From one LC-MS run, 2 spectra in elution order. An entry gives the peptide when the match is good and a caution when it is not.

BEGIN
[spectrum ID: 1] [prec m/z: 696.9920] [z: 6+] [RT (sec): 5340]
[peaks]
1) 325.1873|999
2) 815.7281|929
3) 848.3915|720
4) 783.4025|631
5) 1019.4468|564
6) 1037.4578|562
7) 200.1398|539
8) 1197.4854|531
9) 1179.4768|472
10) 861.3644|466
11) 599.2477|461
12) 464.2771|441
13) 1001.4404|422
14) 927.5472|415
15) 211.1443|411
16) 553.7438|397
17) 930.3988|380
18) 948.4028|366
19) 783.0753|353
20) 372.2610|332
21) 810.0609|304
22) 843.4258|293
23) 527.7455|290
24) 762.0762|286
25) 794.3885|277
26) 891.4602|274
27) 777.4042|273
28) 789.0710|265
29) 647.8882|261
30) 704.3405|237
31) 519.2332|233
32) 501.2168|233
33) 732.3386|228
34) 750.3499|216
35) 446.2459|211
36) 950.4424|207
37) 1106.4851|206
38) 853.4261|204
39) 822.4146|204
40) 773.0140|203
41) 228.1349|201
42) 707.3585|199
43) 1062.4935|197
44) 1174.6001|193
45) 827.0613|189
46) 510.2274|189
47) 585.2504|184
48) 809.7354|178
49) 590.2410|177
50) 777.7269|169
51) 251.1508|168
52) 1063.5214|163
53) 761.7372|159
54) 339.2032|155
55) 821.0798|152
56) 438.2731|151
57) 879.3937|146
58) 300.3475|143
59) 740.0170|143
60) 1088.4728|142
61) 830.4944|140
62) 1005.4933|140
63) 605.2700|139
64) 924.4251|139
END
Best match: EGPTDHLESAC(+57.02)PLNLPLQNNHTAADM(+15.99)YLS(+79.97)PVRS(+79.97)PKK (0.25) / EGPTDHLESAC(+57.02)PLNLPLQNNHT(+79.97)AADM(+15.99)YLSPVRS(+79.97)PKK (0.25)
The peaks do not settle the modification site.
Fragment ions (best match):
372.2610  y3
446.2459  y7^2+
848.3915  y21^3+
750.3499  b7
879.3937  b8
1037.4578  b10
519.2332  b10^2+
1197.4854  b11
599.2477  b11^2+
777.4042  y6-17
732.3386  b7-18
948.4028  b9-18
1019.4468  b10-18
510.2274  b10-18^2+
1179.4768  b11-18
590.2410  b11-18^2+
325.1873  int(PLN)
339.2032  int(PLQ)
438.2731  int(PLNL)

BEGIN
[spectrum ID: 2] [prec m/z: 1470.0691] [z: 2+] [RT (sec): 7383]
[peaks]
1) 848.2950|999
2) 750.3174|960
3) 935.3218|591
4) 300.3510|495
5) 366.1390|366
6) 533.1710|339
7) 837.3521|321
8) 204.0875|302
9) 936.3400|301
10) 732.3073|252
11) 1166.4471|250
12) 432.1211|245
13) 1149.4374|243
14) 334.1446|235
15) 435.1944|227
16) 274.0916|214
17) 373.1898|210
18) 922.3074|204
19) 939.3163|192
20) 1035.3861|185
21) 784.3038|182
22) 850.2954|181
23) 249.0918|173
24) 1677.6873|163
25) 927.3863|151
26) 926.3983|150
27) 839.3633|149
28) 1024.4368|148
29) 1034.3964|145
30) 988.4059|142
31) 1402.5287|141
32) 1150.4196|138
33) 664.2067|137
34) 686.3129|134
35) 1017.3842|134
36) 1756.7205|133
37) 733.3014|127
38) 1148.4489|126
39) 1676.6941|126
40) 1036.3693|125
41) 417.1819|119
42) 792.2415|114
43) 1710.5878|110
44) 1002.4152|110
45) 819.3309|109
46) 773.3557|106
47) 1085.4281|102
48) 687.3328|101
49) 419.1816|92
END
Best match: DDGEM(+15.99)GGNFLNPFQSESYSPSMTM(+15.99)S(+79.97)V (0.90)
Mods: oxidation on M5, oxidation on M24 and phosphorylation on S25; Chemical formula: C119H176N29O50PS3; Mass error: +7.3 ppm; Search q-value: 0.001
Fragment ions:
432.1211  y3
533.1710  y4
664.2067  y5
848.2950  y7
935.3218  y8
792.2415  b8
939.3163  b9
1166.4471  b11
334.1446  y3-98
435.1944  y4-98
750.3174  y7-98
837.3521  y8-98
988.4059  b10-64
1034.3964  b10-18
1035.3861  b10-17
1148.4489  b11-18
1149.4374  b11-17
249.0918  int(TM(+15.99))
373.1898  int(PFQ)
417.1819  int(PSMT)

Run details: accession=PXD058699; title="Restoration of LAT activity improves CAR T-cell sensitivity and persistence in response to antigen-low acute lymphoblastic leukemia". This one is from Homo sapiens. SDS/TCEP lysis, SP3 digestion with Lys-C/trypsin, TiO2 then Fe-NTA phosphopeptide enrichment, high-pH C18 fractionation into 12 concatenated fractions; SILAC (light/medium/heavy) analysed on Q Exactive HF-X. Sample details: strain: Jurkat (CD22BBz CAR clone) co-incubated with NALM6; material: cells; time: 15 min co-incubation; extract: phosphopeptides (TiO2 and Fe-NTA enrichment); fraction: high pH fraction 11. Proteolysis was carried out with trypsin. How were the spectra acquired? On Q Exactive HF-X, using HCD.